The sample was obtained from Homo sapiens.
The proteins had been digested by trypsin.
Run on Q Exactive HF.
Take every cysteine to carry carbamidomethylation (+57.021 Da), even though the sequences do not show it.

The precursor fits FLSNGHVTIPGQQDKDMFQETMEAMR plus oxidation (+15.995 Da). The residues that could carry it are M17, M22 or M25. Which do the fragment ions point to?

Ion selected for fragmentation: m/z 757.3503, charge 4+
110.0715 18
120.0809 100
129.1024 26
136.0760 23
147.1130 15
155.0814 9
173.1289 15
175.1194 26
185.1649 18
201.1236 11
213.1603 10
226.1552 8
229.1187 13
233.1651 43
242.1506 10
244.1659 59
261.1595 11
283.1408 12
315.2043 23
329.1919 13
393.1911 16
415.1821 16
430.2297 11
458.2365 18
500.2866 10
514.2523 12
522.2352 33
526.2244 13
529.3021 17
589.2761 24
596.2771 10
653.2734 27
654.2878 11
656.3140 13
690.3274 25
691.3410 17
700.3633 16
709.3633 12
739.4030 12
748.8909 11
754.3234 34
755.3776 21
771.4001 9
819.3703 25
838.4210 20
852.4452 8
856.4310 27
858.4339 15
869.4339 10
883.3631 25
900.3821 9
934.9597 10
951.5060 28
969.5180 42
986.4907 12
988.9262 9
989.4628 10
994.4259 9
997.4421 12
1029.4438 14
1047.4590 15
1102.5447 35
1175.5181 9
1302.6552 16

Result: site M25, FLSNGHVTIPGQQDKDMFQETMEAM[+15.9949]R. A fit to y3+ at 393.1911 and y4+ at 522.2352 is obtained with M25 and not with M22. Ion(s) y4+ at 522.2352, y5+ at 653.2734 and y6+ at 754.3234: match for M25, no match for M17.

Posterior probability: 0.99
Marked peaks: 110.07 is imm H, 120.08 is imm F, 155.08 is PG internal, 173.13 is LS-CO internal, 175.12 is y1+, 201.12 is LS internal, 233.17 is a2+, 261.16 is b2+, 283.14 is PGQ internal, 329.19 is y3-CH4SO+, 393.19 is y3+, 458.24 is y4-CH4SO+, 522.24 is y4+, 526.22 is PGQQD internal, 589.28 is y5-CH4SO+, 653.27 is y5+, 654.29 is y16+++, 656.31 is b6+, 690.33 is y6-CH4SO+, 754.32 is y6+, 755.38 is b7+, 819.37 is y7-CH4SO+, 838.42 is b8-H2O+, 856.43 is b8+, 869.43 is b16++, 883.36 is y7+, 934.96 is b17++, 951.51 is b9-H2O+, 969.52 is b9+, 997.44 is y17-CH4SO++, 1029.44 is y17++